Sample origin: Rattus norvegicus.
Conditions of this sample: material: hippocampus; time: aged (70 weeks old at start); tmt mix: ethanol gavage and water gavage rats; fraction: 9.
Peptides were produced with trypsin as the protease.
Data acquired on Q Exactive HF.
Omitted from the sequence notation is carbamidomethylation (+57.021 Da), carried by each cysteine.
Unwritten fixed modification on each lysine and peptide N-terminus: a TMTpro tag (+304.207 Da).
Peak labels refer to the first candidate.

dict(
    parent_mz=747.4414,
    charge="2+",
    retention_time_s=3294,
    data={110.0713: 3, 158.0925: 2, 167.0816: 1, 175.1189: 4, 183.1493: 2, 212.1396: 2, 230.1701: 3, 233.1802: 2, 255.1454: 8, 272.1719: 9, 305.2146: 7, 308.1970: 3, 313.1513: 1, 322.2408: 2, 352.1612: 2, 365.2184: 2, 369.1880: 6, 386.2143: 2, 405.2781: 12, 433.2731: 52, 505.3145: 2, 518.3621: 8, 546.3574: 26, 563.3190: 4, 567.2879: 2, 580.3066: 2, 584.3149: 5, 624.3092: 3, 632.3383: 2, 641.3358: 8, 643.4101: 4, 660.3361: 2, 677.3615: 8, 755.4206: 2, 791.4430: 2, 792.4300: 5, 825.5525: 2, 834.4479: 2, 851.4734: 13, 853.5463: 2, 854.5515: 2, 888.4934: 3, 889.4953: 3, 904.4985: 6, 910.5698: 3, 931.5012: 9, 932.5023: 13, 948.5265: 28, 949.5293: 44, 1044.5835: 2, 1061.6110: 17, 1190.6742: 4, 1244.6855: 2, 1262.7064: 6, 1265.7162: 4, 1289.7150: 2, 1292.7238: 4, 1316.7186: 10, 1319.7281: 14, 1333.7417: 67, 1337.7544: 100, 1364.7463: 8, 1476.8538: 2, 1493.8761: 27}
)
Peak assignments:
175.1189  y1 +R
272.1719  y2 +P
386.2143  y3 +N
584.3149  y5 +PT
641.3358  y6 +G
851.4734  y8 +PL
948.5265  y9 +P
1061.6110  y10 +L
433.2731  b1 +Q
546.3574  b2 +L
643.4101  b3 +P
853.5463  b5 +PL
910.5698  b6 +G
158.0925  y1-NH3
255.1454  y2-NH3
369.1880  y3-NH3
567.2879  y5-NH3
624.3092  y6-NH3
834.4479  y8-NH3
931.5012  y9-NH3
1044.5835  y10-NH3
405.2781  a1
518.3621  a2
825.5525  a5
1493.8761  precursor
308.1970  LPP internal
313.1513  PTN internal
365.2184  PPLG internal
563.3190  PPLGPT internal
580.3066  PLGPTN internal
305.2146  cleaved tag
Proposed peptides:
* QLPPLGPTNPR (confidence 99%)
Mods: only the fixed ones | Formula: C61[13C]7H113N17[15N]2O18 | Calculated mass: 1492.8687 Da | Precursor error: -0.3 ppm | Matched intensity: 45% | Bond coverage: 8 of 10 | Measured neutral mass: 1492.868 Da | Order not shown by the fragments: P4-L5, P7-T8